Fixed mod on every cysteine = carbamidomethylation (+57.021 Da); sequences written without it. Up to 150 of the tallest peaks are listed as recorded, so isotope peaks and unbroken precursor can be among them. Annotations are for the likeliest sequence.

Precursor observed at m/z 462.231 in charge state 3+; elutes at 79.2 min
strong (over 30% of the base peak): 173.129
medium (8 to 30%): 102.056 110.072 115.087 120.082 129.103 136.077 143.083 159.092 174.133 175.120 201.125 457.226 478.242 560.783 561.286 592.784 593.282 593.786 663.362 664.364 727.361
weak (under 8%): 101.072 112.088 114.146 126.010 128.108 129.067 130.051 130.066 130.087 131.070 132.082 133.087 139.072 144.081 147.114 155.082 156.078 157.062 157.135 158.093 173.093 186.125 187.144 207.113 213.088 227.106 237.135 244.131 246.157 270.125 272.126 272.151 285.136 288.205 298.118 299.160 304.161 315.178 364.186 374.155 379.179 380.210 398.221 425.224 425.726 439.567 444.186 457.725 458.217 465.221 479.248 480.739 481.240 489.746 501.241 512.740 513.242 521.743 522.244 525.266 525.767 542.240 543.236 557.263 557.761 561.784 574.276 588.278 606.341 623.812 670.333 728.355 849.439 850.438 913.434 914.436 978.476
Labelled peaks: 175.120 is y1 | 379.179 is y3 | 542.240 is y4 | 670.333 is y5 | 727.361 is y6 | 364.186 is y6²⁺ | 913.434 is y7 | 457.226 is y7²⁺ | 521.743 is y8²⁺ | 557.263 is y9²⁺ | 592.784 is y10²⁺ | 201.125 is b2 | 158.093 is y1-NH3 | 315.178 is y3-CH4SO | 478.242 is y4-CH4SO | 606.341 is y5-CH4SO | 663.362 is y6-CH4SO | 849.439 is y7-CH4SO | 425.224 is y7-CH4SO²⁺ | 489.746 is y8-CH4SO²⁺ | 512.740 is y8-H2O²⁺ | 525.266 is y9-CH4SO²⁺ | 560.783 is y10-CH4SO²⁺ | 173.129 is a2 | 115.087 is int(AA-CO) | 143.083 is int(AA) | 186.125 is int(GK) | 272.126 is int(AAE) | 102.056 is imm. E | 112.088 is imm. R-NH3 | 136.077 is imm. Y | 159.092 is imm. W | 174.133 is a2 13C | 425.726 is y7-CH4SO²⁺ 13C | 457.725 is y7²⁺ 13C | 479.248 is y4-CH4SO 13C | 513.242 is y8-H2O²⁺ 13C | 522.244 is y8²⁺ 13C | 525.767 is y9-CH4SO²⁺ 13C | 557.761 is y9²⁺ 13C | 561.286 is y10-CH4SO²⁺ 13C | 561.784 is y10-CH4SO²⁺ 13C2 | 593.282 is y10²⁺ 13C | 593.786 is y10²⁺ 13C2 | 664.364 is y6-CH4SO 13C | 850.438 is y7-CH4SO 13C | 914.436 is y7 13C
Rank 1: SLAAEWGKYGM(ox)R (prob. 99%)
Modified residues: oxidation on M11 | Theoretical neutral mass: 1383.6605 Da | Bond coverage: 9 of 11 | Precursor neutral mass: 1383.671 Da | Residues whose order the peaks leave open: S1-L2, G10-M11

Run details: The material is from Homo sapiens. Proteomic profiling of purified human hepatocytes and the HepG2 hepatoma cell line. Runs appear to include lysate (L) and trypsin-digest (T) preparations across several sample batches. Experimental condition: method: Q Exactive, LC-MS/MS. Proteolysis was carried out with trypsin. Acquired with HCD fragmentation.